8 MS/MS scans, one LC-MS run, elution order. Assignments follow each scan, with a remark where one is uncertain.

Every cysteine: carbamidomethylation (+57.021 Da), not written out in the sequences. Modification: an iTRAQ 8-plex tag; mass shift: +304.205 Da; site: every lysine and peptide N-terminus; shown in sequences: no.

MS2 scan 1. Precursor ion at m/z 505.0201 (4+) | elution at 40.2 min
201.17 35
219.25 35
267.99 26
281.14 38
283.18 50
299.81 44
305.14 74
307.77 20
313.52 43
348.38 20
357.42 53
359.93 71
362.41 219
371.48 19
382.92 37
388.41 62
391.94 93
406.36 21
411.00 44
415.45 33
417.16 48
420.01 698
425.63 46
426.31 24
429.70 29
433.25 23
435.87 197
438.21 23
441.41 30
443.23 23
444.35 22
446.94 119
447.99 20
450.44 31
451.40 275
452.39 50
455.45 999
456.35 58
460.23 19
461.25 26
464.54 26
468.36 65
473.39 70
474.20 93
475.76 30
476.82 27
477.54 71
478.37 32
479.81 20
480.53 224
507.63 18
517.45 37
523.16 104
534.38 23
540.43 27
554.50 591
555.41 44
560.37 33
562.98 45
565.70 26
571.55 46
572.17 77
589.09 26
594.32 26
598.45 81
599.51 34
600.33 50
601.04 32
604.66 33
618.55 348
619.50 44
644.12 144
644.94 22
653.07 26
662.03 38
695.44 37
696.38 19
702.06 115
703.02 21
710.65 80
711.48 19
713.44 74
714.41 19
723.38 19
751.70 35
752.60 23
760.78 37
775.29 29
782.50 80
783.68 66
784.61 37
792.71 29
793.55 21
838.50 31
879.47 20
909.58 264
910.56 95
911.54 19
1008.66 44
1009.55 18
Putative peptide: RFDDAVVQS(-18.01)DM(+15.99)K, favoured; or RFDDAVVQSD(-18.01)M(+15.99)K, outside chance
The peaks do not settle the modification site.
Assignments for the first candidate:
ion	m/z
b(3)²⁺	362.41
y(4)²⁺	391.94
b(4)²⁺	420.01
y(1)	451.40
y(1) iso1	452.39
b(5)²⁺	455.45
b(7)²⁺	554.50
y(2)	598.45
y(2) iso1	599.51
b(8)²⁺	618.55
b(9)-H2O²⁺	644.12
y(3)	713.44
y(3) iso1	714.41
y(4)	782.50
b(4)	838.50
b(5)	909.58
y(5)	910.56
y(5) iso1	911.54
b(6)	1008.66

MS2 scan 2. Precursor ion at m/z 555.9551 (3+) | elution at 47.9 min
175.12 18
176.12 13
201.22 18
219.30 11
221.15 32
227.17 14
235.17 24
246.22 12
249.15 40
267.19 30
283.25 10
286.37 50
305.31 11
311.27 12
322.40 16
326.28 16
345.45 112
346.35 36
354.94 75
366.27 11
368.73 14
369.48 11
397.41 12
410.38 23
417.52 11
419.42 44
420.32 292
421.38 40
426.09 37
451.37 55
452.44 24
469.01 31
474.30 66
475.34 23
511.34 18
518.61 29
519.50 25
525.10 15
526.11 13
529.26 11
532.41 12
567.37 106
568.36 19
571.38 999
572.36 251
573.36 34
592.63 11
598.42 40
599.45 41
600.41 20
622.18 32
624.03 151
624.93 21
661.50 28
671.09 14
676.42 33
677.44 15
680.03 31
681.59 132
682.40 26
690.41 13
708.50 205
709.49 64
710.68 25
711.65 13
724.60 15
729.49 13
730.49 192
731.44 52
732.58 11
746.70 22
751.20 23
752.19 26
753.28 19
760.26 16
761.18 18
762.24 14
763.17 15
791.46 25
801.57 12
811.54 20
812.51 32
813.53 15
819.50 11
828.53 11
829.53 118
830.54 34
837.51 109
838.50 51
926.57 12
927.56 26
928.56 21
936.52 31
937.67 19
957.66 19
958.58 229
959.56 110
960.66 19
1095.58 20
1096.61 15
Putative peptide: N(+0.98)FYVEHPEVAR, secure
Monoisotopic mass: 1664.8465 Da; Protein: RNA helicase (Ddx17, A6HSS3)
Assignments:
ion	m/z
y(5)²⁺	286.37
y(3)	345.45
y(6)²⁺	354.94
y(7)²⁺	419.42
b(1)	420.32
b(1) iso1	421.38
y(8)²⁺	469.01
y(4)	474.30
y(4) iso1	475.34
b(2)	567.37
b(2) iso1	568.36
y(5)	571.38
y(5) iso1	572.36
y(10)²⁺	624.03
b(8)²⁺	661.50
y(6)	708.50
y(6) iso1	709.49
b(3)	730.49
b(3) iso1	731.44
b(10)²⁺	746.70
b(4)-NH3	812.51
b(4)-NH3 iso1	813.53
b(4)	829.53
b(4) iso1	830.54
y(7)	837.51
y(7) iso1	838.50
y(8)	936.52
y(8) iso1	937.67
b(5)	958.58
b(5) iso1	959.56
b(6)	1095.58
b(6) iso1	1096.61

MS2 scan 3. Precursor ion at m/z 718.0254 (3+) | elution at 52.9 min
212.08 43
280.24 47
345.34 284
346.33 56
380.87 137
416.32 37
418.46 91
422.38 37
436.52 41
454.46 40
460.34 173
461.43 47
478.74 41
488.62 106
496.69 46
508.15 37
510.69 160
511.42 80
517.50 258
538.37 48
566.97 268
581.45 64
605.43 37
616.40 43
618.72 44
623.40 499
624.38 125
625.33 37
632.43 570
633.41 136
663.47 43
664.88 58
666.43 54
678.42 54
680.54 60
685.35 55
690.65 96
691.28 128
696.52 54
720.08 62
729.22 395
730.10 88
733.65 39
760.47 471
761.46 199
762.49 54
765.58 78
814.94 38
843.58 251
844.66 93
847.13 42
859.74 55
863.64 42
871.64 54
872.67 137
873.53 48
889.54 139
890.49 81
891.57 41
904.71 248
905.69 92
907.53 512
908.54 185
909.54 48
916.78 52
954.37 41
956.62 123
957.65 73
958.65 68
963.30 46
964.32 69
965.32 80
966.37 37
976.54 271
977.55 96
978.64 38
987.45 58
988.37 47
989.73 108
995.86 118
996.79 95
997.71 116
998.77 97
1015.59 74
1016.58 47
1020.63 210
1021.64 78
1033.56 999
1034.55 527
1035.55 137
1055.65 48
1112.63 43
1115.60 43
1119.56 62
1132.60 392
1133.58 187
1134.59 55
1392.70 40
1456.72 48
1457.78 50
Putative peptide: IM(+31.99)DPNIVGSEHYDVAR, probable
Monoisotopic mass: 2151.0573 Da
Assignments:
ion	m/z
y(3)	345.34
y(6)²⁺	380.87
b(1)	418.46
y(4)	460.34
y(4) iso1	461.43
y(8)²⁺	488.62
y(9)²⁺	517.50
y(10)²⁺	566.97
b(2)	581.45
y(5)-H2O	605.43
y(5)	623.40
y(5) iso1	624.38
b(9)²⁺	632.43
b(3)-H2O	678.42
y(12)²⁺	680.54
b(3)	696.52
y(13)²⁺	729.22
y(6)	760.47
y(6) iso1	761.46
b(12)²⁺	847.13
y(7)	889.54
b(13)²⁺	904.71
b(5)	907.53
b(5) iso1	908.54
y(8)	976.54
y(8) iso1	977.55
b(15)²⁺	989.73
b(6)	1020.63
b(6) iso1	1021.64
y(9)	1033.56
y(9) iso1	1034.55
y(10)-NH3	1115.60
y(10)	1132.60
y(10) iso1	1133.58
b(10)	1392.70
y(13)	1456.72
y(13) iso1	1457.78

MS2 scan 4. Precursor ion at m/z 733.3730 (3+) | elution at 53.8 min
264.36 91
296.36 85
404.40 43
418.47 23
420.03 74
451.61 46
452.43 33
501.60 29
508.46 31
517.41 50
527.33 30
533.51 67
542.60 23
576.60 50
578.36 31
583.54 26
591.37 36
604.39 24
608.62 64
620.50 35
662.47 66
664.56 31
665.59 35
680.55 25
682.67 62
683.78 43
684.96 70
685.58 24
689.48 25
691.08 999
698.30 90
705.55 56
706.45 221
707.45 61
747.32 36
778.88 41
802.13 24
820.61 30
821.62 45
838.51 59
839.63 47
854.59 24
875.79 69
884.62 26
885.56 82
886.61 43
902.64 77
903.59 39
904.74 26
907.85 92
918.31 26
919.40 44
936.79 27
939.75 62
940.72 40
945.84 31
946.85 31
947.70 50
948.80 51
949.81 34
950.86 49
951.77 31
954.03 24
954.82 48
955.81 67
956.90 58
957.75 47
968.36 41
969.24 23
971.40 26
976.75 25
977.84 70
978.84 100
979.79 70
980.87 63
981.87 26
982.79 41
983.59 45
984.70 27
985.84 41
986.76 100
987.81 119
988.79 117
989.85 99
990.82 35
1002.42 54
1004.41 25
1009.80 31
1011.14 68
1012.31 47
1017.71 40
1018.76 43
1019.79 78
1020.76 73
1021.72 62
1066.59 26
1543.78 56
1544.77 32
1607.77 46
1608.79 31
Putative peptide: GAEEM(+31.99)ETVIPVDIM(+15.99)RR, probable
Monoisotopic mass: 2197.1026 Da; Protein: Parkinson disease protein 7 homolog (Park7, O88767)
Assignments:
ion	m/z
y(4)²⁺	296.36
y(8)²⁺	508.46
y(4)	591.37
b(4)	691.08
y(5)	706.45
y(5) iso1	707.45
b(5)	854.59
y(7)-NH3	885.56
y(7)-NH3 iso1	886.61
y(7)	902.64
y(7) iso1	903.59
b(6)	983.59
b(6) iso1	984.70
b(12)	1607.77
b(12) iso1	1608.79

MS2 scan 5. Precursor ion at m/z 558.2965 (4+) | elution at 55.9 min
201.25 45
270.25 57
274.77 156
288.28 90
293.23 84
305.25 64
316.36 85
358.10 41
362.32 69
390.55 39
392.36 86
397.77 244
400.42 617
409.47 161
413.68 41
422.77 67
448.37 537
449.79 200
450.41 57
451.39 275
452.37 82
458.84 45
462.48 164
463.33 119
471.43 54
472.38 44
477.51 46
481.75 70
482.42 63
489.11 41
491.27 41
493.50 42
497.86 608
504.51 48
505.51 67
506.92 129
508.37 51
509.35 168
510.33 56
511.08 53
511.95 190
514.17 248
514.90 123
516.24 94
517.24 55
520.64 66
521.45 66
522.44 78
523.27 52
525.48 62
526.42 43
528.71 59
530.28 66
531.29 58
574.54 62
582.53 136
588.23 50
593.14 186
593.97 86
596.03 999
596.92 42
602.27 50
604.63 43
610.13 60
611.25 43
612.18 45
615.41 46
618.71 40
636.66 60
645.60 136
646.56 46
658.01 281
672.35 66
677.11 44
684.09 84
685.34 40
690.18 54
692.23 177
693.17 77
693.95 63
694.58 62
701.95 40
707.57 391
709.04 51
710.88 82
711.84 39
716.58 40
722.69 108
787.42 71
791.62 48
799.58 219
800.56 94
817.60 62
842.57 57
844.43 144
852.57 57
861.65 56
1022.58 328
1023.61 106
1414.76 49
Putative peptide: unknown

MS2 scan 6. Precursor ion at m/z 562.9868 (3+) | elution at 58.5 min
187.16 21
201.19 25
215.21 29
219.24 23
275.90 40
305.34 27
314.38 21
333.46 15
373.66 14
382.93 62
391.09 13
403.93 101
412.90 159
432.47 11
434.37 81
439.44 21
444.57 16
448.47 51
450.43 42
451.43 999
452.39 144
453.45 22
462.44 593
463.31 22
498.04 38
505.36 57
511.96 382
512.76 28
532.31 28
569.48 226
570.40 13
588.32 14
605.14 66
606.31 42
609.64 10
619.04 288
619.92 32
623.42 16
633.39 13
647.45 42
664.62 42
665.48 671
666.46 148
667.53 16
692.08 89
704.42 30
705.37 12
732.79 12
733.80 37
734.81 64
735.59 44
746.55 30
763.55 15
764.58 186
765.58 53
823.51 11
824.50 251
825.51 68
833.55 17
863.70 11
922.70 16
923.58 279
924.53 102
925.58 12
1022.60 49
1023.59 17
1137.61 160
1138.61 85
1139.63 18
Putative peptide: EATW(+31.99)VVDVK, probable
Monoisotopic mass: 1685.9450 Da
Assignments:
ion	m/z
y(2)²⁺	275.90
y(4)²⁺	382.93
b(4)-H2O²⁺	403.93
b(4)²⁺	412.90
b(1)	434.37
y(1)	451.43
y(1) iso1	452.39
b(5)²⁺	462.44
b(2)	505.36
b(6)²⁺	511.96
b(7)²⁺	569.48
b(8)²⁺	619.04
y(3)-H2O	647.45
y(3)	665.48
y(3) iso1	666.46
y(4)-H2O	746.55
y(4)	764.58
y(4) iso1	765.58
b(4)	824.50
b(4) iso1	825.51
b(5)	923.58
b(5) iso1	924.53
b(6)	1022.60
b(6) iso1	1023.59
b(7)	1137.61
b(7) iso1	1138.61

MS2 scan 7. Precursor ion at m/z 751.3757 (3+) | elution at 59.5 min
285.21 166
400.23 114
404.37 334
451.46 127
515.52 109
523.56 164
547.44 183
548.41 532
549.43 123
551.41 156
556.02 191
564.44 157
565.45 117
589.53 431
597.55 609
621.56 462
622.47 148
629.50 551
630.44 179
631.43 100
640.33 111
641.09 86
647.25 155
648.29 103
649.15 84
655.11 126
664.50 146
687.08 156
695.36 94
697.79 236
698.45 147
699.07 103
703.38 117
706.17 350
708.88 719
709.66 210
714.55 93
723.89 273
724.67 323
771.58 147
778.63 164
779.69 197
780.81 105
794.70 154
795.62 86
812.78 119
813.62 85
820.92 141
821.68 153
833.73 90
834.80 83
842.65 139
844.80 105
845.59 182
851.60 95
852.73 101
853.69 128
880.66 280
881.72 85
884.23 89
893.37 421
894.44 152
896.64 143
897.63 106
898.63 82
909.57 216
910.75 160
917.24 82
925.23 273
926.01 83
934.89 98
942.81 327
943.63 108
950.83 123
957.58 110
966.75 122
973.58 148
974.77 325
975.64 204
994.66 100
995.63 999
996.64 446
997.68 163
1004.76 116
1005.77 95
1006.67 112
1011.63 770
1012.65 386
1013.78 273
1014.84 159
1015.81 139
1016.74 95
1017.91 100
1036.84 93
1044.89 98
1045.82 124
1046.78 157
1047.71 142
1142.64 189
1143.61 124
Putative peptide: VFITDDFHDM(+31.99)M(+15.99)PK, probable
Monoisotopic mass: 2251.1115 Da; Protein: Endoplasmin (Hsp90b1, Q66HD0)
Assignments:
ion	m/z
b(1)	404.37
y(1)	451.46
y(2)	548.41
y(2) iso1	549.43
b(2)	551.41
y(6)²⁺	556.02
y(7)²⁺	629.50
b(3)	664.50
y(8)²⁺	687.08
y(3)	695.36
b(10)²⁺	779.69
y(11)²⁺	851.60
b(5)	880.66
b(5) iso1	881.72
y(12)²⁺	925.23
y(5)	973.58
b(6)	995.63
b(6) iso1	996.64
b(7)	1142.64
b(7) iso1	1143.61

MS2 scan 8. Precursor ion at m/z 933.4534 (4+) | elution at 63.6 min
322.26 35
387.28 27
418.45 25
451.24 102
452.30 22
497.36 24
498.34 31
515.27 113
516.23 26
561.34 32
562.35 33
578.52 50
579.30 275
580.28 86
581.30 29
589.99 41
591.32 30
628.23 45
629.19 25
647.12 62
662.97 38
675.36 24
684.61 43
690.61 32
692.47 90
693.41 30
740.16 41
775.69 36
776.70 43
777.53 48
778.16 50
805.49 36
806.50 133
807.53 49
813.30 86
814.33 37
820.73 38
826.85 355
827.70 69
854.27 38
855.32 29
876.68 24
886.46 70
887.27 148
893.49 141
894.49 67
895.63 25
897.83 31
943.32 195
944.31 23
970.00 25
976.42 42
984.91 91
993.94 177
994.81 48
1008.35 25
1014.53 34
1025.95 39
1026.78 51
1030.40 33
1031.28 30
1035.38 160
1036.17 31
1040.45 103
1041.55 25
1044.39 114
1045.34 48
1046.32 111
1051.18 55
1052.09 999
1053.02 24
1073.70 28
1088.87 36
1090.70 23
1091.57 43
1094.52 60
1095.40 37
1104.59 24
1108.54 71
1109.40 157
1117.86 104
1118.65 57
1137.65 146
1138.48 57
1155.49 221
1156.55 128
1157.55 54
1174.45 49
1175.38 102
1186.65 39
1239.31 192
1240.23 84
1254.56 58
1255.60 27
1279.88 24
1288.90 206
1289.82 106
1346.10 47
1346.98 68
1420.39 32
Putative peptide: LKEAQNTCAM(+15.99)LTTFNEVDMSNIQEM(+31.99)R, favoured; or LKEAQNTCAM(+15.99)LTTFNEVDM(+31.99)SNIQEMR, outside chance
The peaks do not settle the modification site.
Protein: Dihydrolipoyllysine-residue succinyltransferase component of 2-oxoglutarate dehydrogenase complex, mitochondrial (Dlst, Q01205)
Assignments for the first candidate:
ion	m/z
y(11)²⁺	692.47
b(9)²⁺	813.30
b(11)²⁺	943.32
b(12)²⁺	993.94
y(8)	1040.45
y(8) iso1	1041.55
b(13)²⁺	1044.39
b(14)²⁺	1117.86
y(9)	1155.49
y(9) iso1	1156.55
b(16)²⁺	1239.31
y(10)	1254.56
y(10) iso1	1255.60
b(17)²⁺	1288.90

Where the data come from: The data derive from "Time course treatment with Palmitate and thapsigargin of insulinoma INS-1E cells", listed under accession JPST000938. The sample originates from Rattus rattus. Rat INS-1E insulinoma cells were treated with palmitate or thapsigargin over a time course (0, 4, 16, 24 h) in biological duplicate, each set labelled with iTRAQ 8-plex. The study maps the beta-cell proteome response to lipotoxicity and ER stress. Protease for the digest: trypsin. Peptides were fragmented with CID and the spectra were recorded on LTQ Orbitrap Velos. The fragment scans are low resolution (about ±0.5 m/z).